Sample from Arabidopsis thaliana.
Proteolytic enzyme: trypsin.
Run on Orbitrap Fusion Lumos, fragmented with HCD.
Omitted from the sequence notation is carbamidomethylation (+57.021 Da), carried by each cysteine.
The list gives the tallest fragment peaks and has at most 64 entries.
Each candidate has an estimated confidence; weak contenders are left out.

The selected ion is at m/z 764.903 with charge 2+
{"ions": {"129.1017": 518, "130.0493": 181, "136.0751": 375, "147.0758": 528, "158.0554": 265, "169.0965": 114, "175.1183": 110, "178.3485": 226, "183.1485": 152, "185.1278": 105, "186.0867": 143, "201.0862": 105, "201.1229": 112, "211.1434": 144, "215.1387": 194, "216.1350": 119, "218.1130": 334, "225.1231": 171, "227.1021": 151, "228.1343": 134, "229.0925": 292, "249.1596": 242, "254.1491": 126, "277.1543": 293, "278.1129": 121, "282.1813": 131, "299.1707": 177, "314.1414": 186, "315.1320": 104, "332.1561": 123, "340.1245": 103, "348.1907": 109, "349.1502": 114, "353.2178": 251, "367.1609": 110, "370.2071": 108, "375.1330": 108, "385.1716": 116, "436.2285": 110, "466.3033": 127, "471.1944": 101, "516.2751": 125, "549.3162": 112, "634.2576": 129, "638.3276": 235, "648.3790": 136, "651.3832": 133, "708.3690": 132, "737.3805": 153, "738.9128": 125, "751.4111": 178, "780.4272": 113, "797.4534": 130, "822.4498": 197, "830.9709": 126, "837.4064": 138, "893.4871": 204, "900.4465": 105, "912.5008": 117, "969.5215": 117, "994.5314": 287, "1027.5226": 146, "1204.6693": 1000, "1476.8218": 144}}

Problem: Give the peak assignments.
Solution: y1 at 147.08, y2 at 218.11, y3 at 332.16, y5 at 516.28, y8 at 797.45, b2 at 277.15, b3 at 348.19, b9 at 900.45, y1-NH3 at 130.05, y2-NH3 at 201.09, y3-NH3 at 315.13, y8-NH3 at 780.43, a2 at 249.16, int PAL at 282.18, int ALN at 299.17, int APAL at 353.22, int ALNA at 370.21, int APES at 385.17, int PALAL at 466.30, imm. Y at 136.08

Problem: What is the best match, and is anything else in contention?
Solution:
#1 LYAPESAPALALNAQ, secure, 99%

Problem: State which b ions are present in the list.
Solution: b2, b3 and b9.

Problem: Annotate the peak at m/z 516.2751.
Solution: The m/z 516.2751 peak is y5, meaning the last 5 residues (ALNAQ), charge 1+.

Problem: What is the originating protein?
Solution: Photosystem I reaction center subunit III, chloroplastic (PSAF, Q9SHE8), residues 98 to 112 (other genes whose proteins hold it: 1).